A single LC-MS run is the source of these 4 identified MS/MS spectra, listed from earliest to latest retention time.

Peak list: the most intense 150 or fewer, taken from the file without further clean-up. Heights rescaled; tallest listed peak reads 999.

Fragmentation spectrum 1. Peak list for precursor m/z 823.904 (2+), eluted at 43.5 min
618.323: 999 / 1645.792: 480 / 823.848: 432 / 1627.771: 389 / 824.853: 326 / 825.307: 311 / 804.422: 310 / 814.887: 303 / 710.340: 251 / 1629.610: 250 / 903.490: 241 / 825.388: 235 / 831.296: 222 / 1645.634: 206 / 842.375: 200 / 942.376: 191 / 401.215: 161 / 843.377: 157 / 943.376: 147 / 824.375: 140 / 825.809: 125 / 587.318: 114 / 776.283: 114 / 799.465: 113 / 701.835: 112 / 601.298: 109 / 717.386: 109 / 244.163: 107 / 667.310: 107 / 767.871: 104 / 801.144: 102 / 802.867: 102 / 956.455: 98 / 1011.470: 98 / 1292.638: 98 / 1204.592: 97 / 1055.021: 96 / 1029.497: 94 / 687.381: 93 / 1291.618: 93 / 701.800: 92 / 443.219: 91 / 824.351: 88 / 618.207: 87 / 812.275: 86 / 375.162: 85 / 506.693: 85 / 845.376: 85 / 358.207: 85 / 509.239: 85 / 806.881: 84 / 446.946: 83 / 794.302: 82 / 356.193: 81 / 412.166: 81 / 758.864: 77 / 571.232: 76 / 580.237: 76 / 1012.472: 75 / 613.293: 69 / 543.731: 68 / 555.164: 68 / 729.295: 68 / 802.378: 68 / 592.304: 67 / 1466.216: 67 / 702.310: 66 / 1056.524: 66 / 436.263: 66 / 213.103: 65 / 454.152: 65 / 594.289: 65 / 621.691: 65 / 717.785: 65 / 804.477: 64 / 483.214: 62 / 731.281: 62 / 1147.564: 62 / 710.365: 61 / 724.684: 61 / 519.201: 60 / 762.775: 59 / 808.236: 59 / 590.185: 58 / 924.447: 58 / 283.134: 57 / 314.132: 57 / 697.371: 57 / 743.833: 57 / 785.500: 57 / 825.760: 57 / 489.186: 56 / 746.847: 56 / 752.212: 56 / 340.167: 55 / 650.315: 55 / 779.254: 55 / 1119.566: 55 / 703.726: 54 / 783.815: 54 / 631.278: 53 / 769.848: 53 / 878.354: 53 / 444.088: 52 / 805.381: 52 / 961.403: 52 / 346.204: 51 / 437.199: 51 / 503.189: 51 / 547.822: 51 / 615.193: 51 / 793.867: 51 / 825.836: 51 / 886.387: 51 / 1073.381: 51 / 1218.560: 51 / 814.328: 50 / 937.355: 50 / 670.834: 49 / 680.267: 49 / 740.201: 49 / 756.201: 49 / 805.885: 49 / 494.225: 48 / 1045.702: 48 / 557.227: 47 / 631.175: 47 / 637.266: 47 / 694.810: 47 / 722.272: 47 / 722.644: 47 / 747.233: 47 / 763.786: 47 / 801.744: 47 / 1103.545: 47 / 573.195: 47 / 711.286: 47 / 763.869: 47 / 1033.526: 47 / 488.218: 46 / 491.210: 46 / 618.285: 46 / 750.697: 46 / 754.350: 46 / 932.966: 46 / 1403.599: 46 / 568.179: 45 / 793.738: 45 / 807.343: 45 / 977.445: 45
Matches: {"NLQSGDEVSVPYNPK": "99%"}
Mods: none | Theoretical neutral mass: 1645.7948 Da | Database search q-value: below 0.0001 | Order not fixed by the main ion series: N1-L2, D6-E7, P11-Y12, P14-K15
Peak assignments: y(2) at 244.163; b(3) at 356.193; y(3) at 358.207; int PYN at 375.162; b(4) at 443.219; b(5)-NH3 at 483.214; y(11)-NH3(2+) at 594.289; y(5)-NH3 at 601.298; y(5) at 618.323; y(13)-NH3(2+) at 701.835; y(13)(2+) at 710.340; y(6) at 717.386; y(7) at 804.422; precursor-H2O(2+) at 814.887; y(8) at 903.490; b(10)-H2O at 1011.470; b(10)-H2O isotope at 1012.472; b(10) at 1029.497; y(10) at 1147.564; y(11) at 1204.592; y(12) at 1291.618

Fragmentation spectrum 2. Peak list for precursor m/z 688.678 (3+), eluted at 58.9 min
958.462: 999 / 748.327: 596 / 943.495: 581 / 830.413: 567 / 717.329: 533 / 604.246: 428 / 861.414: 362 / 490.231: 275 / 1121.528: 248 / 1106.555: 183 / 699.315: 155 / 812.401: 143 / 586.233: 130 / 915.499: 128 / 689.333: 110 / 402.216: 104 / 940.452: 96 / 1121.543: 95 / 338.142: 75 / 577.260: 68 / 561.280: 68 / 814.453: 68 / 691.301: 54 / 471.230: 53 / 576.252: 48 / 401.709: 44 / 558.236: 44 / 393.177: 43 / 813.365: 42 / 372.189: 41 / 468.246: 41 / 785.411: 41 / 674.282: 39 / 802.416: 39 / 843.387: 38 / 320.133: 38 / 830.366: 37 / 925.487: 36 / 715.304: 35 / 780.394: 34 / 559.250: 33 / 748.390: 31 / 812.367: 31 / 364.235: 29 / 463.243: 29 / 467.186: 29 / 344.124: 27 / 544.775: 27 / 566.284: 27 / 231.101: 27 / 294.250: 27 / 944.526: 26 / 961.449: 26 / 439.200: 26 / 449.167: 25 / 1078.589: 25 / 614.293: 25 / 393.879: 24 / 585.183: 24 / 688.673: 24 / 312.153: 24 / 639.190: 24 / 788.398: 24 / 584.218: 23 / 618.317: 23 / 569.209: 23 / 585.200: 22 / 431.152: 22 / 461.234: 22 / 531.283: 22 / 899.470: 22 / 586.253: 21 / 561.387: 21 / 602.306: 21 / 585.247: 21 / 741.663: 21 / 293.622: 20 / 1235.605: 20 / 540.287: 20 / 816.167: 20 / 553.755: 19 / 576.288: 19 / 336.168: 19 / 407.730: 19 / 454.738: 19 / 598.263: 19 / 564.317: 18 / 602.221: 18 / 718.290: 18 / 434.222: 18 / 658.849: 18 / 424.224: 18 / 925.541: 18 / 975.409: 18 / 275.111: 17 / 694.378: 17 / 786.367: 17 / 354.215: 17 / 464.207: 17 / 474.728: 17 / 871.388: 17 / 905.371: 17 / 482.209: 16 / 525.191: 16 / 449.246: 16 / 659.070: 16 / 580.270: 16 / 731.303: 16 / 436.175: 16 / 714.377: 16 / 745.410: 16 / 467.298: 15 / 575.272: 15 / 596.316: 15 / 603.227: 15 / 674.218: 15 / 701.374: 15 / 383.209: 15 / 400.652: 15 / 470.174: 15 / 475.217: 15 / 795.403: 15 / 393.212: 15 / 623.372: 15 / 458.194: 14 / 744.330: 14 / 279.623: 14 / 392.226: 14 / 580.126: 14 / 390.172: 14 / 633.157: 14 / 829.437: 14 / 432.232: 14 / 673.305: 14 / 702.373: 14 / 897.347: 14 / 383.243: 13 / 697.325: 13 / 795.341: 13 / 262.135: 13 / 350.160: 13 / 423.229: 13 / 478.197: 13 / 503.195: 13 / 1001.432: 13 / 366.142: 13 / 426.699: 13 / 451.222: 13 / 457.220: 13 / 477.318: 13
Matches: {"EHAEHILLYPLGNSPMDK": "99%"}
Mods: none | Theoretical neutral mass: 2063.0146 Da | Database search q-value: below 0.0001 | Order not fixed by the main ion series: E1-H2, D17-K18
Peak assignments: y(2) at 262.135; b(5)-H2O(2+) at 293.622; b(3)-H2O at 320.133; b(3) at 338.142; int PMD at 344.124; b(6)-H2O(2+) at 350.160; int HIL at 364.235; int LGNS at 372.189; y(3) at 393.177; b(4)-H2O at 449.167; b(8)-H2O(2+) at 463.243; b(4) at 467.186; y(9)-NH3(2+) at 471.230; int HILL at 477.318; y(4) at 490.231; b(9)-H2O(2+) at 544.775; y(5)-H2O at 559.250; a(5) at 576.252; y(5) at 577.260; b(5)-H2O at 586.233; b(10)(2+) at 602.306; b(5) at 604.246; b(11)(2+) at 658.849; y(6)-H2O at 673.305; y(6)-NH3 at 674.282; precursor(3+) at 688.673; a(6) at 689.333; y(6) at 691.301; b(6)-H2O at 699.315; b(6) at 717.329; y(7)-NH3 at 731.303; y(7) at 748.327; a(7) at 802.416; b(7)-H2O at 812.401; b(7) at 830.413; y(8)-H2O at 843.387; y(8) at 861.414; y(16)(2+) at 899.470; a(8) at 915.499; b(8)-H2O at 925.487; y(9)-H2O at 940.452; b(8) at 943.495; y(9) at 958.462; b(9) at 1106.555; y(10) at 1121.528

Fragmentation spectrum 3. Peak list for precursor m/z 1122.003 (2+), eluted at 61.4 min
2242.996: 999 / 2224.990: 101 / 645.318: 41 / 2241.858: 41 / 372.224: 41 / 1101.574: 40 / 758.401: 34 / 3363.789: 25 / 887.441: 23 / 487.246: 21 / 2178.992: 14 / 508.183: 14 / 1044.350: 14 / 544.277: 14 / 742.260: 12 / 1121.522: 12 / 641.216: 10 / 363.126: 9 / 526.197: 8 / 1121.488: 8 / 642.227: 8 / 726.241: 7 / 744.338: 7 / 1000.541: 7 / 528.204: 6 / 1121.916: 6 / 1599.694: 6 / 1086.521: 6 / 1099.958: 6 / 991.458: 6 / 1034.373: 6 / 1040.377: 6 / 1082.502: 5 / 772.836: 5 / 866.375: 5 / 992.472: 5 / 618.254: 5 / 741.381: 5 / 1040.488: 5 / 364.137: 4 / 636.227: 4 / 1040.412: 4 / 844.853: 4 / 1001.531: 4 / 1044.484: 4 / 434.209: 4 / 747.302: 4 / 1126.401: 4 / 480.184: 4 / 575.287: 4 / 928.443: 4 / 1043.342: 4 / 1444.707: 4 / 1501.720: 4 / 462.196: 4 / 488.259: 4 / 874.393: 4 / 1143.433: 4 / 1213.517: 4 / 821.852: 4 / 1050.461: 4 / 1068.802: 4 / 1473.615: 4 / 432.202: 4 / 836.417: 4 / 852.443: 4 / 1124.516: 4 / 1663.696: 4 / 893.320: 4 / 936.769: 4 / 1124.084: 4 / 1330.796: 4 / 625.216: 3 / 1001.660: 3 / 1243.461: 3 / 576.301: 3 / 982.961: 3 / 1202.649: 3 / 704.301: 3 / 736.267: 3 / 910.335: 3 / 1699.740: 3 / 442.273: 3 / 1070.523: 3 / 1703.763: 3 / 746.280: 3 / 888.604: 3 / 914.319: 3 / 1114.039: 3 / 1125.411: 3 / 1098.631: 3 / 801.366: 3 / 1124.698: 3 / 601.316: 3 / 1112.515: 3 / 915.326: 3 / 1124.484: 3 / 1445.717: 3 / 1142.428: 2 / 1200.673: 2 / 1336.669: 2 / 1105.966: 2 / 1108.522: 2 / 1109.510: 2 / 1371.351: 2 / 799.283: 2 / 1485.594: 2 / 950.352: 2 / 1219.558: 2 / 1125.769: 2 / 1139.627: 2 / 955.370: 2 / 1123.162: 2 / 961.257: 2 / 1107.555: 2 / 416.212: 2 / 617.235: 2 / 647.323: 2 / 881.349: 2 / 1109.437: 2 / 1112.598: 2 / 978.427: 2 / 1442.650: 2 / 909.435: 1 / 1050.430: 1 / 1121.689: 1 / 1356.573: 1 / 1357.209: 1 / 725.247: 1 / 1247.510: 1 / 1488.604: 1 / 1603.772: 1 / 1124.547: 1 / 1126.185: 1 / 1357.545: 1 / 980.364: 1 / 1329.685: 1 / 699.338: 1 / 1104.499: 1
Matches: {"M[Oxidation]NTYDTGDEVTLEITGDPGAK": "90%"}
Mods: oxidation on M1 | Theoretical neutral mass: 2241.9947 Da | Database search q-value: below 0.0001 | Order not fixed by the main ion series: M1-N2, P18-K21
Peak assignments: b(3) at 363.126; y(4) at 372.224; b(4)-CH4SO at 462.196; y(5) at 487.246; b(4)-H2O at 508.183; b(4) at 526.197; y(6) at 544.277; b(5) at 641.216; y(7) at 645.318; b(6)-NH3 at 725.247; y(8)-NH3 at 741.381; b(6) at 742.260; y(8) at 758.401; b(7) at 799.283; y(9) at 887.441; b(8) at 914.319; b(8) isotope at 915.326; y(19)-NH3(2+) at 982.961; y(19)(2+) at 991.458; y(10) at 1000.541; b(9) at 1043.342; y(11) at 1101.574; b(10)-NH3 at 1125.411; b(10) at 1142.428; b(11) at 1243.461; y(13) at 1329.685; b(12) at 1356.573; y(14) at 1444.707; y(14) isotope at 1445.717; b(13) at 1485.594; y(15) at 1501.720; b(15) at 1699.740; precursor at 2242.996

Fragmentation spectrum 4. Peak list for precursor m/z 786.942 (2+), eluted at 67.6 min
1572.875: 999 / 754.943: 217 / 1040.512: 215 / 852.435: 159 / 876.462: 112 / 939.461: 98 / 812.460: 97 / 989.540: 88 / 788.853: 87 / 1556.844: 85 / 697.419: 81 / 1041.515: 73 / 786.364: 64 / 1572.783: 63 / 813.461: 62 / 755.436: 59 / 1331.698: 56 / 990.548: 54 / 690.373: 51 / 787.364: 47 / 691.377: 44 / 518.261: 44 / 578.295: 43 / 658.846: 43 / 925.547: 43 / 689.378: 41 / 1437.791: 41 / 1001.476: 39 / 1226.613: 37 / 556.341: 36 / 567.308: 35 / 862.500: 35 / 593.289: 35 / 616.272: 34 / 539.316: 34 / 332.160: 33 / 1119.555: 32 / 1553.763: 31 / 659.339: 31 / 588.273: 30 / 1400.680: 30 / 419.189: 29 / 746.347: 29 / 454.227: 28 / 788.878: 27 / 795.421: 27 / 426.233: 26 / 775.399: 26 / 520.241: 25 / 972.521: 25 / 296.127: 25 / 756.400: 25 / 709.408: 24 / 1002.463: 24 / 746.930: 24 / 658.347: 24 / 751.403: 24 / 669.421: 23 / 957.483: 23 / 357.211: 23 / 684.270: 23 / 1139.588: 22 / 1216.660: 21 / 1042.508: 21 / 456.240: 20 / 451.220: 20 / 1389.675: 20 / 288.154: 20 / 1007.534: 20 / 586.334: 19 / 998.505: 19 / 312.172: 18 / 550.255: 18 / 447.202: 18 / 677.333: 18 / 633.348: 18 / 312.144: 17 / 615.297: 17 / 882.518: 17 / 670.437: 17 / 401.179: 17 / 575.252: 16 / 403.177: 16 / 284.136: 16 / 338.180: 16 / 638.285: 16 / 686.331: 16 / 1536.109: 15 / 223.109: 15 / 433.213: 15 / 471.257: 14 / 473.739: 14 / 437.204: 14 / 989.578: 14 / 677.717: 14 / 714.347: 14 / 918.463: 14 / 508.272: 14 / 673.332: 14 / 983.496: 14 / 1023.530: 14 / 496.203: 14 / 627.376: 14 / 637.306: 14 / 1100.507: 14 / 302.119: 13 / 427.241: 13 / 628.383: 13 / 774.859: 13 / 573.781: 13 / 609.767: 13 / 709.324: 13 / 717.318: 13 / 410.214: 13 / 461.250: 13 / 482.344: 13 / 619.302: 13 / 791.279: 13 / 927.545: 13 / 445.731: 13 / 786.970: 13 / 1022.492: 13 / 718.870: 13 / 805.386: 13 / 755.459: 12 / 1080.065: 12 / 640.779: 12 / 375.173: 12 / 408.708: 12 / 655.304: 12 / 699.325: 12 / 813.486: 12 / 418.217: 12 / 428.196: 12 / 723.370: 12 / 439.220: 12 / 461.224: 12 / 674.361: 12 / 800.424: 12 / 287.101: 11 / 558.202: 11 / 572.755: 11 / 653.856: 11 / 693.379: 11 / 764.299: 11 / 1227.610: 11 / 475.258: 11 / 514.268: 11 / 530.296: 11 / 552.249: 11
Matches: {"KIDNIIGQLM[Oxidation]NGLK": "90%"}
Mods: oxidation on M10 | Theoretical neutral mass: 1571.8705 Da | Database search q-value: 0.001 | Order not fixed by the main ion series: K1-I2, M10-K14
Peak assignments: b(3) at 357.211; y(7)(2+) at 410.214; b(4)-NH3 at 454.227; b(4) at 471.257; b(5)-NH3 at 567.308; y(5) at 578.295; y(6)-CH4SO at 627.376; y(6)-NH3 at 674.361; b(6) at 697.419; precursor-CH4SO(2+) at 754.943; y(7)-CH4SO at 755.436; y(8)-CH4SO at 812.460; y(8)-CH4SO isotope at 813.461; y(8) at 876.462; b(8) at 882.518; y(9)-CH4SO at 925.547; y(9)-NH3 at 972.521; y(9) at 989.540; y(9) isotope at 990.548; y(11) at 1216.660; y(12) at 1331.698; precursor at 1572.875

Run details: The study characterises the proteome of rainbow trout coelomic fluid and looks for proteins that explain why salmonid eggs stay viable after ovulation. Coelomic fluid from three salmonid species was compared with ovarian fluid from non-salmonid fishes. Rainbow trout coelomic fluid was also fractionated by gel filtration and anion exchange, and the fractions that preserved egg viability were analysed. The peptides result from digestion with trypsin. What were the spectra measured on? timsTOF Pro.